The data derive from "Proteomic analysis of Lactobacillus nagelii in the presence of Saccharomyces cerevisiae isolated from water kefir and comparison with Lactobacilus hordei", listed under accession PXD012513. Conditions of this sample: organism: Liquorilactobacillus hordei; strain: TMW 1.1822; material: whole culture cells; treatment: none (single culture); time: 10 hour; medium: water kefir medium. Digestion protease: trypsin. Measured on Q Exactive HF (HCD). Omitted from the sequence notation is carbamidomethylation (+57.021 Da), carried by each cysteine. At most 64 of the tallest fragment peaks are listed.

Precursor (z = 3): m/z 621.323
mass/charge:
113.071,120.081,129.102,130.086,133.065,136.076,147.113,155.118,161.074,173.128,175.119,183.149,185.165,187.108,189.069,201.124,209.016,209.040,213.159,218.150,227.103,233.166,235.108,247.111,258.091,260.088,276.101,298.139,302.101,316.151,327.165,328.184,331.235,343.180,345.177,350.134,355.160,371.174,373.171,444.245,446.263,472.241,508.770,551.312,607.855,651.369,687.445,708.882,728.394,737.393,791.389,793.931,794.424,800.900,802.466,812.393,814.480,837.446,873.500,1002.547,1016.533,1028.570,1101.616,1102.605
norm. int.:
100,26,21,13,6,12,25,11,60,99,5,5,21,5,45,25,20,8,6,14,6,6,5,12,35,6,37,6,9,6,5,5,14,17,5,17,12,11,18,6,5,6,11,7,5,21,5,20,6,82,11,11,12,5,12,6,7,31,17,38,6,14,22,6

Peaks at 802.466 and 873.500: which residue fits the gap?
It works out to 71.034, which fits alanine (A) (residue mass 71.037).

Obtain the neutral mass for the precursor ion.
1860.947 Da, i.e. (m/z − 1.00728) × 3.

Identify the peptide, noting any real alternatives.
GMSIGN[Deamidated]SLVEADKIDLAK - very strong

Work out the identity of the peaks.
737.393 (y14++); 161.074 (a2); 189.069 (b2); 1002.547 (y9); 276.101 (b3); 258.091 (b3-H2O); 837.446 (y16++); 147.113 (y1); 201.124 (y2-NH3); 1101.616 (y10); 185.165 (LV-CO internal); 129.102 (y1-H2O); 651.369 (y12++); 708.882 (y13++); 373.171 (SIGN[Deamidated] internal); 873.500 (y8); 218.150 (y2); 331.235 (y3); 130.086 (y1-NH3); 802.466 (y7); 371.174 (b4-H2O); 793.931 (y15++); 551.312 (y10++); 260.088 (GN[Deamidated]S internal); 298.139 (N[Deamidated]SL-H2O internal); 472.241 (DKID internal); 728.394 (y14-H2O++); 316.151 (N[Deamidated]SL internal); 213.159 (LV internal); 446.263 (y4); 687.445 (y6); 607.855 (y11++)